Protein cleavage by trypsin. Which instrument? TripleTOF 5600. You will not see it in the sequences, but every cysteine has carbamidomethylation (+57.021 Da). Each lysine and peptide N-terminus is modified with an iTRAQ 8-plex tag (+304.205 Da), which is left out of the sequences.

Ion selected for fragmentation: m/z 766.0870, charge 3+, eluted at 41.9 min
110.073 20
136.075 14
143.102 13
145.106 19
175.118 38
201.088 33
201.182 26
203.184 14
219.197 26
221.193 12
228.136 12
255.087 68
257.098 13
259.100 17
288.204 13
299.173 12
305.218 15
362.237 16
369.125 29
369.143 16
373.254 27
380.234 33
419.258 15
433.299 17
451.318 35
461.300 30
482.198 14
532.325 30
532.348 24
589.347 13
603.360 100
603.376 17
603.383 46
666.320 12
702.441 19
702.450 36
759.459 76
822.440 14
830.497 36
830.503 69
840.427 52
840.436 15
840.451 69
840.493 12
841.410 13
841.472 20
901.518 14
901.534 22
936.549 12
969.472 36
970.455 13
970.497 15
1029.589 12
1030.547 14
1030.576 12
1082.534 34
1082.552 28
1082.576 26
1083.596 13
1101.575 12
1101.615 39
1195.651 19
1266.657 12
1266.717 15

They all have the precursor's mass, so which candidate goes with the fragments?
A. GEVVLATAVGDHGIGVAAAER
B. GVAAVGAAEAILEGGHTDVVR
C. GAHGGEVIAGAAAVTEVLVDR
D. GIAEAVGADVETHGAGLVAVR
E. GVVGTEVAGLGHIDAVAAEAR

(B)

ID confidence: confident
Fragment assignments:
175.12  y1
373.25  y3
840.44  y8
969.47  y9
1082.55  y10
1195.65  y11
1266.66  y12
362.24  b1
461.30  b2
603.38  b4
702.44  b5
759.46  b6
830.50  b7
901.53  b8
1030.58  b9
1101.62  b10
1083.60  b10-H2O
433.30  a2
110.07  imm(H)